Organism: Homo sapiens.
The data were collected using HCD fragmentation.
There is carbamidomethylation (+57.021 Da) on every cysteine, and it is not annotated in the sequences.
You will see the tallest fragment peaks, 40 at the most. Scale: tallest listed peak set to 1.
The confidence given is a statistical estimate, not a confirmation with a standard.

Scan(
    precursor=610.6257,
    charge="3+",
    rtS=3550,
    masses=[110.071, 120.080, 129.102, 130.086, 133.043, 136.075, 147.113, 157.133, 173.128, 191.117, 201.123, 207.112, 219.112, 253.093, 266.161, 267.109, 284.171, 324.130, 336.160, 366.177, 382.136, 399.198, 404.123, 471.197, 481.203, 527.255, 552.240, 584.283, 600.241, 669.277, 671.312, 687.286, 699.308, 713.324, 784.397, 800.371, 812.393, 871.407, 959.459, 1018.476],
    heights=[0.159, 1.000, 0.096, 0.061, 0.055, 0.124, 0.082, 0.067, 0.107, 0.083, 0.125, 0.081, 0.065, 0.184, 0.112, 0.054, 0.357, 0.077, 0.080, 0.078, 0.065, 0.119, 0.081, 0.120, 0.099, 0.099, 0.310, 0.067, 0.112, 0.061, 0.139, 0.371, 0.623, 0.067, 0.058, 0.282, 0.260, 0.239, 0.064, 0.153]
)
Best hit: VEHDAFIFALCQDHK [99%]
Modifications: only the fixed ones
Calculated mass: 1828.8567 Da
Precursor mass error: -0.8 ppm
Explained intensity: 89%
Cleavages seen: 12 of 14
Protein match: Nuclear pore complex protein Nup160 (NUP160, Q12769)
Position in protein: 293-307
Protein's organism: Homo sapiens
Neutral mass: 1828.855 Da
Residues the ladder does not order: V1-H3
Peak annotations:
147.113 y(1)
284.171 y(2)
399.198 y(3)
527.255 y(4)
687.286 y(5)
800.371 y(6)
871.407 y(7)
1018.476 y(8)
366.177 b(3)
481.203 b(4)
552.240 b(5)
699.308 b(6)
812.393 b(7)
959.459 b(8)
129.102 y(1)-18
130.086 y(1)-17
266.161 y(2)-18
669.277 y(5)-18
201.123 a(2)
671.312 a(6)
784.397 a(7)
191.117 int AF-28
219.112 int AF
253.093 int HD
267.109 int EH
324.130 int HDA
382.136 int EHD
404.123 int CQD
471.197 int HDAF
110.071 imm(H)
120.080 imm(F)
133.043 imm(C(cam))